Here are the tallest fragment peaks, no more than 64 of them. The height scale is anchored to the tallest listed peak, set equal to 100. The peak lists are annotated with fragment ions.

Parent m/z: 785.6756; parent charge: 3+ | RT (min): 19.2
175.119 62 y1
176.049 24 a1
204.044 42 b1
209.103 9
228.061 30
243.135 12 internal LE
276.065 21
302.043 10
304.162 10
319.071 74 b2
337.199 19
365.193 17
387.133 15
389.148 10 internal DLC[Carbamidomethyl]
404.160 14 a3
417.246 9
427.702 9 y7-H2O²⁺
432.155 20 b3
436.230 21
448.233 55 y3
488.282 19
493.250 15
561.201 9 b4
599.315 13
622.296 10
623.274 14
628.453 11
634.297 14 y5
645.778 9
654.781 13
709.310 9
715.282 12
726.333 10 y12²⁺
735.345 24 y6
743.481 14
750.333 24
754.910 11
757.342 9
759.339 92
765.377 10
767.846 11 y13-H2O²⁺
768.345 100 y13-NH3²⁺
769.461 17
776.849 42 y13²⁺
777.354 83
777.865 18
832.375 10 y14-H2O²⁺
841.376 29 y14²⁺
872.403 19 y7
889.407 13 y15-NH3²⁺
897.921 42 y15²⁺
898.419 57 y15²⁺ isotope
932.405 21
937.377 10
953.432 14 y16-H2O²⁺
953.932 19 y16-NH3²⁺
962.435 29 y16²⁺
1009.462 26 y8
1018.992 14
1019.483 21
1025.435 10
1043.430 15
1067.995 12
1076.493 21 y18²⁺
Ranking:
1) [Carbamyl]-C[Carbamidomethyl]DLELETNGRDHHTADLC[Carbamidomethyl]R, probability 99%
Modifications: carbamylation on the N-terminus, carbamidomethylation on C1 and carbamidomethylation on C18
Error: -3.3 ppm
Explained intensity: 55%
Cleavages seen: 13 of 18
From protein: Protein-glutamine gamma-glutamyltransferase 2 (TGM2, P21980)
Taxon: Homo sapiens
Order not shown by the fragments: N8-D11, A15-D16, L17-C18

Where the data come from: Organism: Homo sapiens. Sample details: material: lung tissue; clinical group: adjacent non-tumor lung; method: label-free LC-MS/MS, Q Exactive, basic reversed-phase fractionation; fraction: bRPLC fraction 02. Protease used: trypsin. Note that fragmentation was by HCD.